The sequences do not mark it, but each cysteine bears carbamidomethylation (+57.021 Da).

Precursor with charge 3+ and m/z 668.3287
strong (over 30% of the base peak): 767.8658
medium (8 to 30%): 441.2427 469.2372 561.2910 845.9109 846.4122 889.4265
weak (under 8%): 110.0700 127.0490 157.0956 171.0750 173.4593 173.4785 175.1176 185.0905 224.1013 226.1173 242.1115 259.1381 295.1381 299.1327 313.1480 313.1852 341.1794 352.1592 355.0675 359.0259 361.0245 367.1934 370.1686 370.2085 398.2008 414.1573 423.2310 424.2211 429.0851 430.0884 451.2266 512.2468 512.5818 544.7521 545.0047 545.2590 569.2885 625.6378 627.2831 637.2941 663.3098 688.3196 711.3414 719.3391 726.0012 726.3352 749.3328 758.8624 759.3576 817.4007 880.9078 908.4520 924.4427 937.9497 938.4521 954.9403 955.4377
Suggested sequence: AGPSGVP[Oxidation]GQDGRP[Oxidation]GPPGPAGSR
Reliability: unlikely, 15%
Other possibilities: AGPSGVP[Oxidation]GQDGRPGPP[Oxidation]GPAGSR (unlikely, 15%)
Localization is not certain.
Neutral mass: 2001.964 Da
Fragment assignments, assuming the first:
| m/z | ion |
|---|---|
| 175.1176 | y(1) |
| 908.4520 | y(10) |
| 561.2910 | y(12) 2+ |
| 711.3414 | y(15) 2+ |
| 767.8658 | y(16) 2+ |
| 817.4007 | y(17) 2+ |
| 845.9109 | y(18) 2+ |
| 889.4265 | y(19) 2+ |
| 937.9497 | y(20) 2+ |
| 625.6378 | y(20) 3+ |
| 226.1173 | b(3) |
| 313.1480 | b(4) |
| 370.1686 | b(5) |
| 469.2372 | b(6) |
| 758.8624 | b(17) 2+ |
| 759.3576 | y(16)-NH3 2+ |
| 880.9078 | y(19)-NH3 2+ |
| 295.1381 | b(4)-H2O |
| 352.1592 | b(5)-H2O |
| 451.2266 | b(6)-H2O |
| 441.2427 | a(6) |
| 157.0956 | internal GV |
| 171.0750 | internal P[Oxidation]G |
| 185.0905 | internal PS |
| 224.1013 | internal GPS-H2O |
| 242.1115 | internal GPS |
| 299.1327 | internal P[Oxidation]GQ |
| 341.1794 | internal PSGV |
| 398.2008 | internal VP[Oxidation]GQ |
| 414.1573 | internal P[Oxidation]GQD |
| 627.2831 | internal P[Oxidation]GQDGR |
| 846.4122 | y(18) 2+ isotope |
| 938.4521 | y(20) 2+ isotope |

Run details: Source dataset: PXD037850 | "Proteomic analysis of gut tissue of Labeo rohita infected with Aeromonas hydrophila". In terms of species, the sample is from Labeo rohita. Experimental condition: material: intestine tissue; treatment: vehicle (PBS injection); time: 48 hours post infection. Peptides were produced with trypsin as the protease. Data were collected with HCD fragmentation on Orbitrap Fusion.